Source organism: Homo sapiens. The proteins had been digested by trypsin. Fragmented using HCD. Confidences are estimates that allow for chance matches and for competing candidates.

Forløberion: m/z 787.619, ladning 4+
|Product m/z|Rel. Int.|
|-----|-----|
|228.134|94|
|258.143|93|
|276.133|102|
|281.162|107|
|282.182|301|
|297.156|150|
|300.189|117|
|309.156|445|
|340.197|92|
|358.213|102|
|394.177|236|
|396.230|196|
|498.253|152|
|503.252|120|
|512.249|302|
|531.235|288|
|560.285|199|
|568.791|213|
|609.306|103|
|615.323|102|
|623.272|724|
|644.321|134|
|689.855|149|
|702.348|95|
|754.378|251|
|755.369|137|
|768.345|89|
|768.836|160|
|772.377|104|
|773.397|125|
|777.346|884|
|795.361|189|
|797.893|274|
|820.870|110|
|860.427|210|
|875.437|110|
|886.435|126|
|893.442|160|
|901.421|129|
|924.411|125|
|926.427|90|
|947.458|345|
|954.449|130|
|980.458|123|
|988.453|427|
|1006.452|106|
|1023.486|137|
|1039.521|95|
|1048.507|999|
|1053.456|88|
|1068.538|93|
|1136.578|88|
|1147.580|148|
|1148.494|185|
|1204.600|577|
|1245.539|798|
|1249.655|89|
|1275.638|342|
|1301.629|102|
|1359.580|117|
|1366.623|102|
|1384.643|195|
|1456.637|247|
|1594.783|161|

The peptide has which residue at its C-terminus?
Lysine, i.e. K.

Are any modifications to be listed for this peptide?
Yes. On the peptide: carbamidomethylation on C19 and carbamidomethylation on C25.

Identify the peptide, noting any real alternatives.
PIFQESPSHLLEESPPNPC[Carbamidomethyl]SEQLHC[Carbamidomethyl]SK
Estimated probability: 0.99

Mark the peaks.
y13++	777.346
y10	1245.539
y10++	623.272
internal PPN	309.156
y8	988.453
b9++	512.249
y4	531.235
b14++	797.893
b13++	754.378
y12	1456.637
y3	394.177
b10++	568.791
b10-NH3++	560.285
y9	1148.494
b14	1594.783
y13-NH3++	768.836
b12++	689.855
b9	1023.486
y5	644.321
y7	901.421
b8	886.435
y11	1359.580
y14++	820.870
y17++	1006.452
y6	772.377
internal FQ	276.133
b3	358.213
b6	702.348
y13-H2O++	768.345
b11	1249.655
b10	1136.578

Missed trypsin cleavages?
There are none.

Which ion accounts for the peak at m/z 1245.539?
It is y10 at m/z 1245.539: the last 10 residues (PCSEQLHCSK), charge 1+.

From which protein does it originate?
Sperm-associated antigen 5 (SPAG5, Q96R06), residues 192 to 218.

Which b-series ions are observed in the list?
b3, b6, b8, b9, b10, b11, b12, b13 and b14.